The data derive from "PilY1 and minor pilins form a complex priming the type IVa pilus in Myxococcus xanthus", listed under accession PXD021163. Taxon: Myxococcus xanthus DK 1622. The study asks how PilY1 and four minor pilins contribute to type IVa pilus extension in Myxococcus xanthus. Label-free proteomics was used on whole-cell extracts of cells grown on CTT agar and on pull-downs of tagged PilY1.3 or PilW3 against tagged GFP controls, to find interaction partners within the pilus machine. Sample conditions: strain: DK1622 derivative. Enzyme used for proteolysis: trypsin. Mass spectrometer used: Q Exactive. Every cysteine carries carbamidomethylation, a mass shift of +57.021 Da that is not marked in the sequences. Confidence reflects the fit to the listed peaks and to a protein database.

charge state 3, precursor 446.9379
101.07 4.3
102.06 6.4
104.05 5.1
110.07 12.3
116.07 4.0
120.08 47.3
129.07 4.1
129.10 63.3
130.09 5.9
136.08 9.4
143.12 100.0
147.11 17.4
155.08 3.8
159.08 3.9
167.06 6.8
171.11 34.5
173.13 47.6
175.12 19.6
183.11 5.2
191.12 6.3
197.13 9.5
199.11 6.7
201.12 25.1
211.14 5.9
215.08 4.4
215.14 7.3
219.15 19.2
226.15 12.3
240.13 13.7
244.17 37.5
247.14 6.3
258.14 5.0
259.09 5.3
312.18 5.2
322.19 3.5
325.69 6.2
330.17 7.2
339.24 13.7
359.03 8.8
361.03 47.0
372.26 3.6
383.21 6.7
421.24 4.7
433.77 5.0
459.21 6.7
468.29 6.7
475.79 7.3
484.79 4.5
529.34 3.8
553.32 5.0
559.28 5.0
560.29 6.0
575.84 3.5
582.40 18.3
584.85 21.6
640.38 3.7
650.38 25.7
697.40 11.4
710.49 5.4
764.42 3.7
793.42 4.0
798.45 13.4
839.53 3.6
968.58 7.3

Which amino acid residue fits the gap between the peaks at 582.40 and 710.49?
Spacing 128.09 -> lysine (K), residue mass 128.09.

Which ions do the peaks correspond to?
m/z 147.11: y1 +K
m/z 244.17: y2 +P
m/z 372.26: y3 +K
m/z 582.40: y5 +PL
m/z 710.49: y6 +K
m/z 839.53: y7 +E
m/z 968.58: y8 +E
m/z 484.79: y8^2
m/z 584.85: y10^2 +SL
m/z 171.11: b2 +AV
m/z 258.14: b3 +S
m/z 129.10: y1-H2O
m/z 130.09: y1-NH3
m/z 226.15: y2-H2O
m/z 475.79: y8-H2O^2
m/z 575.84: y10-H2O^2
m/z 240.13: b3-H2O
m/z 143.12: a2
m/z 330.17: SLE internal
m/z 339.24: KPL internal
m/z 459.21: SLEE internal
m/z 102.06: Imm-E

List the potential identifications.
AVSLEEKPLKPK (99%)

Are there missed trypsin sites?
Missed cleavages: none.

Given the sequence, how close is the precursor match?
m/z (calc) = 446.9379; error = 0.0 ppm.